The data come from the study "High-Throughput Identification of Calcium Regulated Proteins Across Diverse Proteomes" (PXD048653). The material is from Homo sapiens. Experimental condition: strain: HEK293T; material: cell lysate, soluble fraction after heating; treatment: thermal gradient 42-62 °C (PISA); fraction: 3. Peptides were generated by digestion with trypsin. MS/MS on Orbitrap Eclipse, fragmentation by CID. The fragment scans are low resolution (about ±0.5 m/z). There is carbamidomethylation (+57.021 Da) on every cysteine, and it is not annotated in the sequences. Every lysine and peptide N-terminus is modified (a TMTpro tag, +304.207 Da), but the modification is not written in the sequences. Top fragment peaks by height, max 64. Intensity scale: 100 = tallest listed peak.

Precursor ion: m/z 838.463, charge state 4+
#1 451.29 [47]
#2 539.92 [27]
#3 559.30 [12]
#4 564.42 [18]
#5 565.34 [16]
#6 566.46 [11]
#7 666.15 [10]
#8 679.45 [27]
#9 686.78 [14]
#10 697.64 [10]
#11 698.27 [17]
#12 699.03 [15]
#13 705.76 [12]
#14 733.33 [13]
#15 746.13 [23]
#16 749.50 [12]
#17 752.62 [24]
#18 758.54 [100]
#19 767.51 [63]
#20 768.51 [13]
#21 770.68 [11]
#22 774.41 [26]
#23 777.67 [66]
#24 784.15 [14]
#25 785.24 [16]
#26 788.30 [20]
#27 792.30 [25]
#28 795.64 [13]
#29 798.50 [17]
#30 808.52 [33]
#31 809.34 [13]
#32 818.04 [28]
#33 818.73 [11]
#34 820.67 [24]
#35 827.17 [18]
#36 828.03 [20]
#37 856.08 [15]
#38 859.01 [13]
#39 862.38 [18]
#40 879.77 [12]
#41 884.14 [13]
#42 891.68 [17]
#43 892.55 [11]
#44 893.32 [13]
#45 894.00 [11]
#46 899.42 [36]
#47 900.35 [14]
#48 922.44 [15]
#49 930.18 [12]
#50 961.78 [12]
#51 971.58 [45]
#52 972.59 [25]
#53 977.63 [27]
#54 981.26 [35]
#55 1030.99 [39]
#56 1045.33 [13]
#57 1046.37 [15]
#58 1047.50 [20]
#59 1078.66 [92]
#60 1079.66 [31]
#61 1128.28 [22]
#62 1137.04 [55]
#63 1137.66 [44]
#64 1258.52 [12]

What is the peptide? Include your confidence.
IFTTPLTPSQYYSGSKYEDLK
Confidence: firm
Also possible: none found

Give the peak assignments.
y1: 451.29
y2: 564.42
y3: 679.45
y7²⁺: 746.13
b4-H2O: 749.50
y14³⁺: 758.54
b4: 767.51
b4 M+1: 768.51
b11²⁺: 777.67
y4: 808.52
y4 M+1: 809.34
y9²⁺: 818.04
b12²⁺: 859.01
y10²⁺: 899.42
y5: 971.58
y5 M+1: 972.59
b6: 977.63
y11²⁺: 981.26
y12²⁺: 1045.33
b7: 1078.66
b7 M+1: 1079.66
y14²⁺: 1137.04

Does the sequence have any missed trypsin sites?
Yes; the enzyme missed 1, after K16.

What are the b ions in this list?
b4, b6, b7, b11 and b12.